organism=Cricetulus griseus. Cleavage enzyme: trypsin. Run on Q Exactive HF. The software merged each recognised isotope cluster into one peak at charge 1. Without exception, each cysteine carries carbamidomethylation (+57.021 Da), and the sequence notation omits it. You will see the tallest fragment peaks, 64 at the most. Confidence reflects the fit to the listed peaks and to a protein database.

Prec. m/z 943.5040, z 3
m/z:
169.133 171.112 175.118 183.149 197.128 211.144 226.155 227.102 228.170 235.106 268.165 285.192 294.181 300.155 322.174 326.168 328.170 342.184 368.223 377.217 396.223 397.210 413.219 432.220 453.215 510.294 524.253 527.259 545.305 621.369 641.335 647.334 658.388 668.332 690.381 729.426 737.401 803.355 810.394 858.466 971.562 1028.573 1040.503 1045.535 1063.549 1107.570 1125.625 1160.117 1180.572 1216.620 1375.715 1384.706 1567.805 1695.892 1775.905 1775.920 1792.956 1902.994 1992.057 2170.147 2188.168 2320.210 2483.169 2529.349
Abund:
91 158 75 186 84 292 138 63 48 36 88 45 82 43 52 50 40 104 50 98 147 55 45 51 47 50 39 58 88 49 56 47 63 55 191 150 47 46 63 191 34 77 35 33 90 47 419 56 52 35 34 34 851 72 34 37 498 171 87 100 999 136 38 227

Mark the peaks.
2188.17 → y21
1567.81 → y15
1792.96 → y17
1125.63 → y10
211.14 → int. PL
2529.35 → y24
858.47 → y7
183.15 → int. PL-CO
1902.99 → y18-H2O
171.11 → b2
729.43 → y6
396.22 → int. PVAQ
226.16 → int. PK
342.18 → int. PLM
2170.15 → y21-H2O
169.13 → int. PV-CO
545.31 → y4
268.17 → int. PVA
1992.06 → y19
197.13 → int. PV
1028.57 → y9
175.12 → y1
1695.89 → y16
658.39 → y5
227.10 → int. EP
1160.12 → y22++
641.34 → b6
397.21 → b4
432.22 → y3
510.29 → b5
621.37 → int. PVAQPK
300.16 → b3
328.17 → int. MPV
1775.92 → y17-NH3
971.56 → y8

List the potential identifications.
AVEPLMPVAQPKPSGSNPGIEAILQER
Probability: 99%

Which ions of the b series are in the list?
b2, b3, b4, b5 and b6.

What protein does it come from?
Coiled-coil and C2 domain-containing protein 1A (H671_3g9836, A0A061I841), residues 116 to 142; it is shared, with other genes numbering 1.